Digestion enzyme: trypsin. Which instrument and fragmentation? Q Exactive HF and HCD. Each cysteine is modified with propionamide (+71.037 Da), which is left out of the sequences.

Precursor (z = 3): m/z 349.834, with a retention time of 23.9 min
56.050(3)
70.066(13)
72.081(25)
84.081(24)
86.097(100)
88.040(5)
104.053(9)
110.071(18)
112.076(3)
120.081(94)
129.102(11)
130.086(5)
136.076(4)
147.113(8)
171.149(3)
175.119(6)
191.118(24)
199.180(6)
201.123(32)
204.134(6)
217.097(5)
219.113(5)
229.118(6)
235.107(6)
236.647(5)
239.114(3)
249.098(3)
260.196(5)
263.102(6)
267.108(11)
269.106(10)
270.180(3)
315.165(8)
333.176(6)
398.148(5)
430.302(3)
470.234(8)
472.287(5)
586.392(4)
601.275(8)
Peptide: AFDLMHEGK - 0.99
Theoretical neutral mass: 1046.4855 Da
Precursor neutral mass: 1046.480 Da
Identified fragments:
* 86.10 = imm(L/I)
* 120.08 = imm(F)
* 201.12 = internal DL-CO
* 84.08 = imm(K-NH3)
* 191.12 = a2
* 110.07 = imm(H)
* 267.11 = internal HE
* 129.10 = y1-H2O
* 269.11 = internal MH
* 104.05 = imm(M)
* 315.17 = y3-H2O
* 601.28 = y5
* 147.11 = y1
* 470.23 = y4
* 204.13 = y2
* 235.11 = internal FD-CO
* 229.12 = internal DL
* 333.18 = y3
* 263.10 = internal FD
* 398.15 = internal MHE
* 130.09 = y1-NH3
* 219.11 = b2
* 88.04 = imm(D)
* 239.11 = internal HE-CO
* 249.10 = internal HE-H2O